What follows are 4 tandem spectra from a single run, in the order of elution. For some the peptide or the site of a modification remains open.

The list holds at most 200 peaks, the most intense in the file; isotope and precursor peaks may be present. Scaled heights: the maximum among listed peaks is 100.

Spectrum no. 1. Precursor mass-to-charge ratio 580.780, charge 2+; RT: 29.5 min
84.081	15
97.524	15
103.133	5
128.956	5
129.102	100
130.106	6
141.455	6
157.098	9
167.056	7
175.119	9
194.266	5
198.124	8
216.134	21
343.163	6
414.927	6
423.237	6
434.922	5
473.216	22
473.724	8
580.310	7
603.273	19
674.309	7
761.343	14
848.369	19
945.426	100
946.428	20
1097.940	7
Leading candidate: no reliable match

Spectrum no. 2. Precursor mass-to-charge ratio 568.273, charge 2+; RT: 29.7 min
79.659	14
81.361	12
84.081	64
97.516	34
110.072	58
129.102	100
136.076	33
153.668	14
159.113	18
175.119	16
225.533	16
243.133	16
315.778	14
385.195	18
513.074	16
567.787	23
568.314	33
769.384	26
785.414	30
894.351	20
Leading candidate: unknown

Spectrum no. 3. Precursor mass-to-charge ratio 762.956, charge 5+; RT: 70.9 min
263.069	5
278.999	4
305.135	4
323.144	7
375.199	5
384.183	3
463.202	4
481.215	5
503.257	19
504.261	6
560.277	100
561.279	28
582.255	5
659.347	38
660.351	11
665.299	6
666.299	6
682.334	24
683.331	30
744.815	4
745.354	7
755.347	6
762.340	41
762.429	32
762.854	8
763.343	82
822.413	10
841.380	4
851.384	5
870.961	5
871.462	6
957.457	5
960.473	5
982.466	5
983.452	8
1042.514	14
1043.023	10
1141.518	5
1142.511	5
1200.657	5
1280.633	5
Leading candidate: unidentified

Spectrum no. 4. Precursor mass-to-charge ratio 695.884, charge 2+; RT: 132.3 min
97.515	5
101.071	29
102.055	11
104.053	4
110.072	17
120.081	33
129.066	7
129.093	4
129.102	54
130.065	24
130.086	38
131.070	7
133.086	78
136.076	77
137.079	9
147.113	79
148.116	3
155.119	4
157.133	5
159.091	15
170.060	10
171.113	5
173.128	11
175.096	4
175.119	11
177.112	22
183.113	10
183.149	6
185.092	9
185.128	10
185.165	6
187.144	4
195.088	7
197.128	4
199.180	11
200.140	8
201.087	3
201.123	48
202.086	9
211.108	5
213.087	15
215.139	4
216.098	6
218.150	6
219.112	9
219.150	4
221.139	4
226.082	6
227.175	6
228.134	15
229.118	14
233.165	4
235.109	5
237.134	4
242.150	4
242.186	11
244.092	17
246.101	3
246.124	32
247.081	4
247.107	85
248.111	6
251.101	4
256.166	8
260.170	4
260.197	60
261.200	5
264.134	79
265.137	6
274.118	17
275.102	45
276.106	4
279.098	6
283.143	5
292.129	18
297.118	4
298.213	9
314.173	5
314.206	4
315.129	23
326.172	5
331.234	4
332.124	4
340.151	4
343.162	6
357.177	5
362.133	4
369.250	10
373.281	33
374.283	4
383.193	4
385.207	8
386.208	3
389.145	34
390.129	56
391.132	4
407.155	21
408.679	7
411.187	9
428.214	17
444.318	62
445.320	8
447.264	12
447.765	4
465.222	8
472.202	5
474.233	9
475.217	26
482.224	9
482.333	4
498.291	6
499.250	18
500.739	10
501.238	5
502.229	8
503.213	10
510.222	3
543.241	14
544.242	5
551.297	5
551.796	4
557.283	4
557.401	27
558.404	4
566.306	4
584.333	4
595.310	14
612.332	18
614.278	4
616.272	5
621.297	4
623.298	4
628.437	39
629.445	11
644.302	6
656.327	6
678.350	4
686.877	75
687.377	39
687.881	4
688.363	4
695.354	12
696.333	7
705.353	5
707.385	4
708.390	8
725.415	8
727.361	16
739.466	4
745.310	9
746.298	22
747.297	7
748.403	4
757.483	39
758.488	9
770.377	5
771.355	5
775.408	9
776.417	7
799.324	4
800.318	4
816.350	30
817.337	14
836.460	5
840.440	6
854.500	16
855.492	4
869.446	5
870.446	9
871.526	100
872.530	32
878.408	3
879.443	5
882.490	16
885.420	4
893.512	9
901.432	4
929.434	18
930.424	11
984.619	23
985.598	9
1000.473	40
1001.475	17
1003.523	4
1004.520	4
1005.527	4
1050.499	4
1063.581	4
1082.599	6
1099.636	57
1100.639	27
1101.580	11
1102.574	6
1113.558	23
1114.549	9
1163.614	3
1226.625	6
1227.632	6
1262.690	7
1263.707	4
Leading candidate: unidentified

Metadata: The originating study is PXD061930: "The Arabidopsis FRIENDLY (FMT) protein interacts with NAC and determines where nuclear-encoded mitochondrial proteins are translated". The sample was taken from Arabidopsis thaliana. Seedlings grown 8 days in liquid medium, labelled 6 h with 100 µM biotin (optionally 1 h cycloheximide pre-treatment); streptavidin purification of biotinylated proteins, on-bead trypsin digestion; EASY-nLC 1000 with Q Exactive Plus. Recorded for this sample: material: seedlings; time: 8 days growth, 6 h biotin labelling; medium: liquid medium; extract: streptavidin-purified biotinylated proteins, on-bead trypsin digest. Cleaved with trypsin. MS used: Q Exactive Plus.